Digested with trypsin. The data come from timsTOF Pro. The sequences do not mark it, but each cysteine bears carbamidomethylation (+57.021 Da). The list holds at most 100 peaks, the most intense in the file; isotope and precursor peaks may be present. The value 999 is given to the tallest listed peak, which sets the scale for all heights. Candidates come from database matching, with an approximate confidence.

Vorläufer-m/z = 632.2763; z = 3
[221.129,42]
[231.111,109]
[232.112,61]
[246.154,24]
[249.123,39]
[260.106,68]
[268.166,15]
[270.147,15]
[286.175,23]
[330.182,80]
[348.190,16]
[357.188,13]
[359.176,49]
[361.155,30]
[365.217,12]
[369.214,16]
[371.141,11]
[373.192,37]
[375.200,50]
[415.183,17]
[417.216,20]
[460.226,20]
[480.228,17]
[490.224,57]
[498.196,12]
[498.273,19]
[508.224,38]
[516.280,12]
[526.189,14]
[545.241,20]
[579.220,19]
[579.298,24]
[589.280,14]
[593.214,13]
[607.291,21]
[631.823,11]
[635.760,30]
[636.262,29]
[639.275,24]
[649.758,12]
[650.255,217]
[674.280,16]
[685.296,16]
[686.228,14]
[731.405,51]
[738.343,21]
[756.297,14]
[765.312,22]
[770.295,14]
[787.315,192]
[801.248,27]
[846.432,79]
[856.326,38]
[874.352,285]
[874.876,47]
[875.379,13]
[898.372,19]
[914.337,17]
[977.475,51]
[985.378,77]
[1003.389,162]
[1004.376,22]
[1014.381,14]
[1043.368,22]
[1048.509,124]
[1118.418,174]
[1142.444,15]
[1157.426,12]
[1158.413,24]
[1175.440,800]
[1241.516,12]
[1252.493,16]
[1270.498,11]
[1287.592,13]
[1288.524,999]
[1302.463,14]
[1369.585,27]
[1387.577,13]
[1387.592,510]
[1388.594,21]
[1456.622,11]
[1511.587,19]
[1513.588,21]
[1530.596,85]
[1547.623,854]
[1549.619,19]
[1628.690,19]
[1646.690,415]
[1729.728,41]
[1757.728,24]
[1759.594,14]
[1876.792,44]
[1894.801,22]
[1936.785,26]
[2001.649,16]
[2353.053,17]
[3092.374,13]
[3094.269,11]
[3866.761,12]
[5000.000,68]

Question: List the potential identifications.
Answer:
#1 FTVCVLGDESHCDEAR	secure, 99%

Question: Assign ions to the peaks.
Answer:
mz,ion
221.129,a2
231.111,b2-H2O
232.112,internal-VC-CO
246.154,y2
249.123,b2
260.106,internal-VC
330.182,b3-H2O
348.190,b3
357.188,y3-H2O
359.176,internal-VCV
361.155,internal-TVC
373.192,internal-CVL
375.200,y3
415.183,internal-LGDE
480.228,a4
490.224,y4
508.224,b4
579.220,y10-H2O^2+
579.298,a5
589.280,b5-H2O
607.291,b5
635.760,y11-H2O^2+
636.262,y11-H2O^2+ 13C
650.255,y5
685.296,y12-H2O^2+
765.312,y13-H2O^2+
770.295,y6-NH3
787.315,y6
874.352,y7
985.378,y8-H2O
1003.389,y8
1118.418,y9
1157.426,y10-H2O
1158.413,y10-NH3
1175.440,y10
1288.524,y11
1369.585,y12-H2O
1387.577,b12-H2O
1387.592,y12
1388.594,y12 13C
1530.596,y13-NH3
1547.623,y13
1628.690,y14-H2O
1646.690,y14
1729.728,y15-H2O
1894.801,parent

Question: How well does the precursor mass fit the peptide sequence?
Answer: +4.5 ppm, based on a calculated m/z of 632.2735.